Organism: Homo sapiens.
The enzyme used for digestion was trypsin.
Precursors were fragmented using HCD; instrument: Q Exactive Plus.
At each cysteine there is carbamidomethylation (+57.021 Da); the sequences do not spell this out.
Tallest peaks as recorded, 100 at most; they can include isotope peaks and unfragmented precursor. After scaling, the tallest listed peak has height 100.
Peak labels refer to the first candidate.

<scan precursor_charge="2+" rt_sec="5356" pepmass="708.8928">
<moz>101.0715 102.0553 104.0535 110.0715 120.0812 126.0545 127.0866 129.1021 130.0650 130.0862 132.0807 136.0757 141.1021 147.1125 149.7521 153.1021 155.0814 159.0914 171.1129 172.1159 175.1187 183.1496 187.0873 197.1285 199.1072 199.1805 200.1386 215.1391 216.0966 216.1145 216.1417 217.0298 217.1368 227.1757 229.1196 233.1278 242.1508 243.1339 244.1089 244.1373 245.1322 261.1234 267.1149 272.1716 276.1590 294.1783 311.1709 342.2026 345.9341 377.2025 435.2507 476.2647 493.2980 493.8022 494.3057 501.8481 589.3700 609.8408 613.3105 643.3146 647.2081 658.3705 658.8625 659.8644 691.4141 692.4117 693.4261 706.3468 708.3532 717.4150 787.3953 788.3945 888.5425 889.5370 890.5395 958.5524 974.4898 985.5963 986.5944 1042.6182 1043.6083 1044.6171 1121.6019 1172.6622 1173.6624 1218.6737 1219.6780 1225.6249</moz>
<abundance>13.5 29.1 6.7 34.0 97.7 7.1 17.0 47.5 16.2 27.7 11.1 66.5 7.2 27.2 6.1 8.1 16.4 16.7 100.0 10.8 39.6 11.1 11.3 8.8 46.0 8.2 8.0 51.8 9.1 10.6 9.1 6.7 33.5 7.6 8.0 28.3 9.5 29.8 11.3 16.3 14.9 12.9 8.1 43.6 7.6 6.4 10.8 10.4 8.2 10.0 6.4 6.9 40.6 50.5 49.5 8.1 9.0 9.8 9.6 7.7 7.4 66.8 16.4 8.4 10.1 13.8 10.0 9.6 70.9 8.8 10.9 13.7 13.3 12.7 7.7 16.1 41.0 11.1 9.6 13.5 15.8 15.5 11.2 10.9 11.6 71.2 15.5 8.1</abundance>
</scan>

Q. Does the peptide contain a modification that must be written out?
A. No reportable modification.

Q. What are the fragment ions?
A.
| m/z | ion |
|---|---|
| 101.0715 | immonium Q |
| 102.0553 | immonium E |
| 129.1021 | y1-H2O |
| 130.0862 | y1-NH3 |
| 136.0757 | immonium Y |
| 147.1125 | y1 |
| 171.1129 | a2 |
| 172.1159 | a2+i |
| 199.1072 | b2 |
| 276.1590 | y2 |
| 377.2025 | y3 |
| 476.2647 | y4 |
| 609.8408 | y10^2 |
| 658.3705 | y11^2 |
| 717.4150 | y6 |
| 958.5524 | y8 |
| 1121.6019 | y9 |
| 1218.6737 | y10 |
| 1219.6780 | y10+i |

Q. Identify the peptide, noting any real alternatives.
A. TPPYLQLQVTEK (secure, 99%)

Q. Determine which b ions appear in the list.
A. b2.

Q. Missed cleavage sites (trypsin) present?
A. The peptide contains none.